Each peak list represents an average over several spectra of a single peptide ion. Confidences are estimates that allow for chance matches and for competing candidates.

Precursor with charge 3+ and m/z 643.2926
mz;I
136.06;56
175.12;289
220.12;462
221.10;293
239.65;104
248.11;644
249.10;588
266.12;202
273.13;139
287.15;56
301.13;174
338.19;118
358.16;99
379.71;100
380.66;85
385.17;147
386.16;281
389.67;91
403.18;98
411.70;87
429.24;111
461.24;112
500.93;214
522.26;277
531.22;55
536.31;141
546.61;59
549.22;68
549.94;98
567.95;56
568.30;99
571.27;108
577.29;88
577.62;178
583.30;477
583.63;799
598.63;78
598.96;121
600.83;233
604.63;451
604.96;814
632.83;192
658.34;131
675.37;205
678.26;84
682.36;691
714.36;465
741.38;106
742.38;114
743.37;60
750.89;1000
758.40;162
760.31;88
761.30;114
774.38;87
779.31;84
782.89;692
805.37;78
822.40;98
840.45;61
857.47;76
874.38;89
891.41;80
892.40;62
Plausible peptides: {"QHHYETIVM(ox)GAS(ph)FRR": 0.99}
Mods: oxidation on M9 and phosphorylation on S12; Calculated mass: 1926.8560 Da; Organism: Escherichia coli
What each peak is:
- y1, 175.12
- y3++, 239.65
- b2-H2O, 248.11
- b2-NH3, 249.10
- b2, 266.12
- y6-H3PO4++, 338.19
- b3-H2O, 385.17
- b3-NH3, 386.16
- b6-H2O++, 389.67
- b3, 403.18
- y7-H3PO4++, 411.70
- y8-H3PO4++, 461.24
- int(HYET), 531.22
- b4-NH3, 549.22
- y10-H3PO4++, 568.30
- y11-H3PO4++, 632.83
- y6-H3PO4, 675.37
- b5-NH3, 678.26
- y12-H3PO4++, 714.36
- b6-NH3, 779.31
- y13-H3PO4++, 782.89
- y7-H3PO4, 822.40
- b7-H2O, 891.41
- b7-NH3, 892.40

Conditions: Organism of origin: Escherichia coli. Fragment ions were generated by HCD.